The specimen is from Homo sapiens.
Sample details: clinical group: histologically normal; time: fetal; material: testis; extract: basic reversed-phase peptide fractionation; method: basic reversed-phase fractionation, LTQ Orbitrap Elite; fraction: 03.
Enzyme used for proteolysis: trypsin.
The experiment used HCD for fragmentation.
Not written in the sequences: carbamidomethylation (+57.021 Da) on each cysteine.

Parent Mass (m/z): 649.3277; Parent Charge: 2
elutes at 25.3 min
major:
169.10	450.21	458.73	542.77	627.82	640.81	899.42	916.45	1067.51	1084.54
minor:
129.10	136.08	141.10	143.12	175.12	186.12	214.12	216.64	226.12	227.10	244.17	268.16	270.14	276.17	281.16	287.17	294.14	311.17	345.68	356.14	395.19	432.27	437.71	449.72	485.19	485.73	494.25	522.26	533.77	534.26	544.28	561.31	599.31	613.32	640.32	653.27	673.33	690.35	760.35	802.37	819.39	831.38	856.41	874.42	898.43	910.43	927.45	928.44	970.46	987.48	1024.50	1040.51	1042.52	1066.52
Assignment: (+43.01)-GIPAPEEERTR [confident, 99%]
Molecular formula: C53H88N18O20
Explained intensity: 79%
Protein: Activator of 90 kDa heat shock protein ATPase homolog 1 (AHSA1, O95433)
Order not shown by the fragments: none
Peak identities: {"y1 +R": 175.12, "y2 +T": 276.17, "y3 +R": 432.27, "y4 +E": 561.31, "y5 +E": 690.35, "y5²⁺": 345.68, "y6 +E": 819.39, "y7 +P": 916.45, "y7²⁺": 458.73, "y8 +A": 987.48, "y8²⁺": 494.25, "y9 +P": 1084.54, "y9²⁺": 542.77, "y10²⁺ +I": 599.31, "b2 +(+43.01)-GI": 214.12, "b3 +P": 311.17, "y4-NH3": 544.28, "y5-NH3": 673.33, "y6-NH3": 802.37, "y7-H2O": 898.43, "y7-NH3": 899.42, "y7-H2O²⁺": 449.72, "y7-NH3²⁺": 450.21, "y8-NH3": 970.46, "y8-NH3²⁺": 485.73, "y9-H2O": 1066.52, "y9-NH3": 1067.51, "y9-H2O²⁺": 533.77, "y9-NH3²⁺": 534.26, "a2": 186.12, "parent-H2O²⁺": 640.32, "parent-NH3²⁺": 640.81, "internal PA-CO": 141.10, "internal PA": 169.10, "internal PE": 227.10, "internal PEE": 356.14, "internal PAPE": 395.19, "internal PEEE": 485.19, "internal PAPEEE": 653.27}